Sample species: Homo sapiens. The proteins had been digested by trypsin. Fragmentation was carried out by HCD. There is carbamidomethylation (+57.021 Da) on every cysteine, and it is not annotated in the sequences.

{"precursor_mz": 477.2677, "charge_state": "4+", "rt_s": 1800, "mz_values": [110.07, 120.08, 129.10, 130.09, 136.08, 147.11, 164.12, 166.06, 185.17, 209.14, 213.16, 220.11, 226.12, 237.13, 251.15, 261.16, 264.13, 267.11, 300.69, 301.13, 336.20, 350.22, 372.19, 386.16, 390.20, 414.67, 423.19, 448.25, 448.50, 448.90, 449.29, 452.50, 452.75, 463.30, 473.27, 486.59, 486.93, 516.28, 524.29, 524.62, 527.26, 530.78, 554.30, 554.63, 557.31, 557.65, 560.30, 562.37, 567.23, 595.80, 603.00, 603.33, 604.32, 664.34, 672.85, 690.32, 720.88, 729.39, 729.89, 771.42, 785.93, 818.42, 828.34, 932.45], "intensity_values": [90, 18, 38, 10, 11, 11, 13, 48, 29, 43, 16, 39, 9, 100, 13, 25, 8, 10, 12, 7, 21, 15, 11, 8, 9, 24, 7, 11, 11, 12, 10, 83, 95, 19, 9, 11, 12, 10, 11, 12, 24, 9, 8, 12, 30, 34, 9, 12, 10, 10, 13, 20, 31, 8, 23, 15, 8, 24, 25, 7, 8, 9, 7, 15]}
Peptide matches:
#1 VHVILHFKNKYHENK (prob. 0.99)
Calculated mass: 1905.0373 Da; Error: +2.3 ppm; Explained intensity: 80%; Backbone bonds with an ion: 14 of 14; Source protein: Calreticulin-3 (CALR3, Q96L12)
Annotated peaks:
110.07  Imm-H
120.08  Imm-F
129.10  y1-18
130.09  y1-17
136.08  Imm-Y
147.11  y1
185.17  VI-28 internal
209.14  a2
213.16  VI internal
237.13  b2
251.15  LH internal
261.16  y2
264.13  y4(2+)
267.11  HE internal
301.13  YH internal
336.20  b3
350.22  b6(2+)
372.19  y3-18
390.20  y3
448.90  y10(3+)
449.29  b4
452.50  y14(4+)
452.75  y14(4+) M+1
463.30  HVIL internal
486.59  y11(3+)
486.93  y11(3+) M+1
524.29  y12(3+)
524.62  y12(3+) M+1
527.26  y4
530.78  y8(2+)
557.31  y13(3+)
557.65  y13(3+) M+1
562.37  b5
595.80  y9-17(2+)
603.00  y14(3+)
603.33  y14(3+) M+1
604.32  y9(2+)
672.85  y10(2+)
690.32  y5
720.88  y11-17(2+)
729.39  y11(2+)
729.89  y11(2+) M+1
785.93  y12(2+)
818.42  y6
932.45  y7